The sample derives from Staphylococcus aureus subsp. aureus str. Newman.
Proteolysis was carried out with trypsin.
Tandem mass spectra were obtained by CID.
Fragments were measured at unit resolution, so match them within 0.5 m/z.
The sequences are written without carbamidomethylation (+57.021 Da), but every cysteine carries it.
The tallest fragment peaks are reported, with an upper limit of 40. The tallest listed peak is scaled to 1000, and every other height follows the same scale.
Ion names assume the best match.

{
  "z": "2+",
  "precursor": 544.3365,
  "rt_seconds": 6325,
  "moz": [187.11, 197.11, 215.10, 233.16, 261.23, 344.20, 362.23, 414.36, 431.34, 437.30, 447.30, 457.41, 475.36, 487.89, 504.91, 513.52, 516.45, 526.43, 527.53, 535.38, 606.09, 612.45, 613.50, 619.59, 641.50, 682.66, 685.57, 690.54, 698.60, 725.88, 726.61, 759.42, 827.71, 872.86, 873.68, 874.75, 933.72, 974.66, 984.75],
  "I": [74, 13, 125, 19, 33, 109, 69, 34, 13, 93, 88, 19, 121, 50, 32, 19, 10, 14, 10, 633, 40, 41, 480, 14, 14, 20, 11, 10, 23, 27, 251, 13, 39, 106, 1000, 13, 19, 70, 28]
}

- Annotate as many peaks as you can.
  613.50 is y5, 726.61 is y6, 873.68 is y7, 437.30 is y7^2+, 974.66 is y8, 487.89 is y8^2+, 215.10 is b2, 362.23 is b3, 475.36 is b4, 344.20 is b3-H2O, 187.11 is a2, 447.30 is a4, 535.38 is precursor-H2O^2+, 874.75 is y7 13C

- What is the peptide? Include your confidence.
  LTFLPYVVK[Label:13C(6)15N(2)] - high

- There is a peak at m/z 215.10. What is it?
  m/z 215.10: b2, the first 2 residues (LT), charge 1+.